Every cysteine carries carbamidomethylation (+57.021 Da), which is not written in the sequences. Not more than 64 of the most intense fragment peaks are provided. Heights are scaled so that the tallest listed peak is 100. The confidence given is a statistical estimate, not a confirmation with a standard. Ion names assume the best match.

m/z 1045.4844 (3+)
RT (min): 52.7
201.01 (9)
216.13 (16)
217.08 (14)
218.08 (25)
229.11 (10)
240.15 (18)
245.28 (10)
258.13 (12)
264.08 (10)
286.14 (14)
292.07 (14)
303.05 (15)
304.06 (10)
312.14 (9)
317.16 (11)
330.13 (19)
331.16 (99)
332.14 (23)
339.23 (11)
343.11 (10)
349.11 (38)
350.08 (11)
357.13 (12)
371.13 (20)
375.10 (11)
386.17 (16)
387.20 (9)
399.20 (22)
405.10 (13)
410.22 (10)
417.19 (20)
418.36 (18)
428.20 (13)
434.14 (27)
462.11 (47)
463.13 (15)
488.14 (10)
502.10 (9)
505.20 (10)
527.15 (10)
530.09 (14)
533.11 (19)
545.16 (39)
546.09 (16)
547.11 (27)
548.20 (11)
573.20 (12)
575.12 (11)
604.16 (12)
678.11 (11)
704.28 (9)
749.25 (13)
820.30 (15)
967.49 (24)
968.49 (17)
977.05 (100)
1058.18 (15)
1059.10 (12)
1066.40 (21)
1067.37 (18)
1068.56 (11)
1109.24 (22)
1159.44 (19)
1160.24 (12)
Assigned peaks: 286.14: y2-H2O, 303.05: a3, 331.16: b3, 462.11: b4, 463.13: b4 13C, 547.11: y4, 548.20: y4 13C, 575.12: b5, 678.11: y5, 749.25: y6, 820.30: y7, 967.49: y8, 968.49: y8 13C, 1058.18: y18++, 1066.40: y9
Best hit: IGCMIAATTTYPMTSKPEDVFAAMENER [0.99]
Molecular formula: C133H212N34O45S4 | Precursor mass error: +2.7 ppm | Intensity explained: 30% | Protein: Aryl-phospho-beta-D-glucosidase BglH (bglH, P40740) | Protein positions: 228-255 | Taxon: Bacillus subtilis

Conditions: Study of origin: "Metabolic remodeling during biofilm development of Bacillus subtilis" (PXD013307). Species of origin: Bacillus subtilis subsp. subtilis NCIB 3610 = ATCC 6051 = DSM 10. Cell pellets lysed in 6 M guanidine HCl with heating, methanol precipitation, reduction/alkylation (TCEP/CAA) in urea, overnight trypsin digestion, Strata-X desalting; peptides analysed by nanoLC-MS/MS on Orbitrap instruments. Enzyme: trypsin. Fragmentation was done with HCD. Fragments were measured at unit resolution, so match them within 0.5 m/z.